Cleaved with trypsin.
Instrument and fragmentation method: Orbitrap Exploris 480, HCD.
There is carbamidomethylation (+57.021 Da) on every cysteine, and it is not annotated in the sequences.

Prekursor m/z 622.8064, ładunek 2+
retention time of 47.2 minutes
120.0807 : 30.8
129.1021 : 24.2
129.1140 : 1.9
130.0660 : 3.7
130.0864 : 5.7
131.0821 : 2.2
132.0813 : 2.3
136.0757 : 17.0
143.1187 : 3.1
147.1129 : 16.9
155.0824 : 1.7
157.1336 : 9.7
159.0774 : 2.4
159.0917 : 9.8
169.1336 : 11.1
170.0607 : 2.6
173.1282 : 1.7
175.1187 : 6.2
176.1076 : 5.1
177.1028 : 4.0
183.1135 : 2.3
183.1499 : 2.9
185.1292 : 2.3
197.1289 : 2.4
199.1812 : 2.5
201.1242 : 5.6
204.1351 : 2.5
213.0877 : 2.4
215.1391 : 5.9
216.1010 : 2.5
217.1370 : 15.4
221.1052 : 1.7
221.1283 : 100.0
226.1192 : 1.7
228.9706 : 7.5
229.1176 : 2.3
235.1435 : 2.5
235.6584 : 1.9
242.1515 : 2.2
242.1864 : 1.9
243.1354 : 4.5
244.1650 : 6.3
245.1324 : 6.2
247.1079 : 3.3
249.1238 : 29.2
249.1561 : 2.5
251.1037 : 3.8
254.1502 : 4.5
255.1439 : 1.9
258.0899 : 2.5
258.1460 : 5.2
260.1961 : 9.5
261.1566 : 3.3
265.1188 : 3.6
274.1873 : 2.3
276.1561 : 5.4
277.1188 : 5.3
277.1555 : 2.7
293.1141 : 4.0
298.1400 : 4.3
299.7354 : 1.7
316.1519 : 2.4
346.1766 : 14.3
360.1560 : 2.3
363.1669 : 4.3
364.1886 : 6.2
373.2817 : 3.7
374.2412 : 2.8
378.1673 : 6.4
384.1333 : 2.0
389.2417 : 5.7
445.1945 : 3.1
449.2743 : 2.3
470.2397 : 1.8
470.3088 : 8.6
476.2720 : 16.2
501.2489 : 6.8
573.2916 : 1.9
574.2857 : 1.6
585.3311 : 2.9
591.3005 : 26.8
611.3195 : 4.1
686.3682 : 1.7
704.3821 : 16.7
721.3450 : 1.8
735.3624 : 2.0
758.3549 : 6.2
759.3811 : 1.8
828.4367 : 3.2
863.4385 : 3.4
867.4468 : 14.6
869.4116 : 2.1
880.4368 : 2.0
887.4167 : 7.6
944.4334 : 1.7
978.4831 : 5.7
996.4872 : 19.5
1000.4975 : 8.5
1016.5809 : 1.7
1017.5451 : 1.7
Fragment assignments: 147.1129 (y1 +K) | 276.1561 (y2 +E) | 389.2417 (y3 +L) | 476.2720 (y4 +S) | 591.3005 (y5 +N(deam)) | 704.3821 (y6 +L) | 867.4468 (y7 +Y) | 996.4872 (y8 +E) | 249.1238 (b2 +TF) | 378.1673 (b3 +E) | 129.1021 (y1-H2O) | 130.0864 (y1-NH3) | 258.1460 (y2-H2O) | 573.2916 (y5-H2O) | 686.3682 (y6-H2O) | 978.4831 (y8-H2O) | 360.1560 (b3-H2O) | 221.1283 (a2) | 173.1282 (int. SL-CO) | 183.1135 (int. SL-H2O) | 201.1242 (int. SL) | 215.1391 (int. LE-CO) | 229.1176 (int. LN(deam)) | 243.1354 (int. LE) | 265.1188 (int. EY-CO) | 277.1188 (int. FE) | 277.1555 (int. YL) | 293.1141 (int. EY) | 298.1400 (int. LN(deam)S-H2O) | 316.1519 (int. LN(deam)S) | 445.1945 (int. N(deam)SLE) | 120.0807 (imm(F)) | 136.0757 (imm(Y))
Leading candidate: TFEYLN(deam)SLEK
Reliability: 0.99
Runners-up: none found
Modifications: deamidation on N6 | Monoisotopic mass: 1243.5972 Da | Mass error: +0.8 ppm | Matched intensity: 60% | Bonds covered: 8 of 9